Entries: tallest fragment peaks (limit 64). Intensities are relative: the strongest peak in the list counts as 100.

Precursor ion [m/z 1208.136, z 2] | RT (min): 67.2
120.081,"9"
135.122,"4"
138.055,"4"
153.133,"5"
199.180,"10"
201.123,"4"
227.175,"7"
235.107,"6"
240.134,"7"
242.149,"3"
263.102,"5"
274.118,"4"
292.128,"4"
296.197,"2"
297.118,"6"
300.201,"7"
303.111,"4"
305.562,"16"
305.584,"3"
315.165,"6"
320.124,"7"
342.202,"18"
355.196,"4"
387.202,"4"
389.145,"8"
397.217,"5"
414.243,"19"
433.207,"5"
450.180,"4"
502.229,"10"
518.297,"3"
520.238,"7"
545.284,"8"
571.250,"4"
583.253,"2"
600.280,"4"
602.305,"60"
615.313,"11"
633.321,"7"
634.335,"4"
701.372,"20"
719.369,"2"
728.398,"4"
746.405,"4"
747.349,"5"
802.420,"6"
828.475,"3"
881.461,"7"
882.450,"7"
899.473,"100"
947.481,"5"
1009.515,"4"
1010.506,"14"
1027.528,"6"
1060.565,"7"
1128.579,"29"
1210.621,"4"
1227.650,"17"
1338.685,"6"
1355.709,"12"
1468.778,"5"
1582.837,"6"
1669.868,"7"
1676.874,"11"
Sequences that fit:
1. LLDFGSLSNLQVTQPTVGMNFK[Label:13C(6)], high, 99%
Mods: a heavy SILAC label on K22
Molecular formula: C102[13C]6H173N27O33S
Matched intensity: 83%
Backbone bonds with an ion: 18 of 21
Source protein: Small ribosomal subunit protein eS17 (Rps17, P63276)
Protein positions: 108-129
Protein's organism: Mus musculus
Observed mass: 2414.257 Da
Residues whose order the peaks leave open: F4-S6
Assignments: 153.133 [y1 +K[Label:13C(6)]] | 300.201 [y2 +F] | 414.243 [y3 +N] | 545.284 [y4 +M] | 602.305 [y5 +G] | 701.372 [y6 +V] | 802.420 [y7 +T] | 899.473 [y8 +P] | 1027.528 [y9 +Q] | 1128.579 [y10 +T] | 1227.650 [y11 +V] | 1355.709 [y12 +Q] | 1468.778 [y13 +L] | 1582.837 [y14 +N] | 1669.868 [y15 +S] | 227.175 [b2 +LL] | 342.202 [b3 +D] | 633.321 [b6 +FGS] | 746.405 [b7 +L] | 947.481 [b9 +SN] | 1060.565 [b10 +L] | 135.122 [y1-H2O] | 397.217 [y3-NH3] | 881.461 [y8-H2O] | 882.450 [y8-NH3] | 1009.515 [y9-H2O] | 1010.506 [y9-NH3] | 1210.621 [y11-NH3] | 1338.685 [y12-NH3] | 615.313 [b6-H2O] | 728.398 [b7-H2O] | 199.180 [a2] | 201.123 [SL internal] | 235.107 [DF-CO internal] | 242.149 [LQ internal] | 263.102 [DF internal] | 274.118 [FGS-H2O internal] | 292.128 [FGS internal] | 303.111 [GMN internal] | 315.165 [LSN internal] | 320.124 [DFG internal] | 355.196 [PTVG internal] | 433.207 [LDFG internal] | 450.180 [GMNF internal] | 600.280 [PTVGMN internal] | 120.081 [imm F]

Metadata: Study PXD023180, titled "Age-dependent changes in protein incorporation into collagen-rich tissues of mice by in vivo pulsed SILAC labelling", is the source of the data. Organism of origin: Mus musculus. The sample: treatment: pulsed SILAC heavy lysine diet. Protein digestion was performed with trypsin. Ion dissociation was performed by HCD.